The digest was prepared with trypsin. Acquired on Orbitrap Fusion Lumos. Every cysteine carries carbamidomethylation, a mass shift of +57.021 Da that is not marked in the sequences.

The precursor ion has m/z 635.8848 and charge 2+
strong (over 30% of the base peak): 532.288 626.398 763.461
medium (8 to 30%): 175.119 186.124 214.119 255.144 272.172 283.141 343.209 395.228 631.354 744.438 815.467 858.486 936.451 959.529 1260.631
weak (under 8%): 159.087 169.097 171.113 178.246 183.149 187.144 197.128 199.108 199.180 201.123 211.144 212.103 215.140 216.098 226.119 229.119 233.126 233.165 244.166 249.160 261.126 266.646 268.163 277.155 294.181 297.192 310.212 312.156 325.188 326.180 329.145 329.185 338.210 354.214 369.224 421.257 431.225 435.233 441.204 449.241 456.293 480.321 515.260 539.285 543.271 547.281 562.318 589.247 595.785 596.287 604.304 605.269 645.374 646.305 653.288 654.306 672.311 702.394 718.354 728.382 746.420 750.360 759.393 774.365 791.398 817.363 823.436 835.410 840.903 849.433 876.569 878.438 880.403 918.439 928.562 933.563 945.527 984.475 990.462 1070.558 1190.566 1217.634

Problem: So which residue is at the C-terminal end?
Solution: Arginine (R).

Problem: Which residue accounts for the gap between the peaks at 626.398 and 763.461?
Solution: A difference of 137.063 is observed; it matches histidine (H), residue mass 137.059.

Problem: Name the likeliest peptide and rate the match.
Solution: [-17.0265]-QLLGIHGLIPAR
Estimated probability: 95%

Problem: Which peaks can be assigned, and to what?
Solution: 175.119 -> y1, 197.128 -> a2, 310.212 -> a3, 326.180 -> y3-NH3, 338.210 -> b3, 343.209 -> y3, 395.228 -> b4, 421.257 -> internal LGIH, 456.293 -> y4, 626.398 -> y6, 645.374 -> b6, 702.394 -> b7, 763.461 -> y7, 928.562 -> b9, 933.563 -> y9

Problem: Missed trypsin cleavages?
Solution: Missed cleavages: none.

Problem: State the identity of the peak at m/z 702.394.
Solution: Peak m/z 702.394 -> b7: the first 7 residues (QLLGIHG), charge 1+.

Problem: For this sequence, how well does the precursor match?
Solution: Calculated m/z: 635.8851; error: -0.5 ppm.

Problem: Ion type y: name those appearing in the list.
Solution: y1, y3, y4, y6, y7 and y9.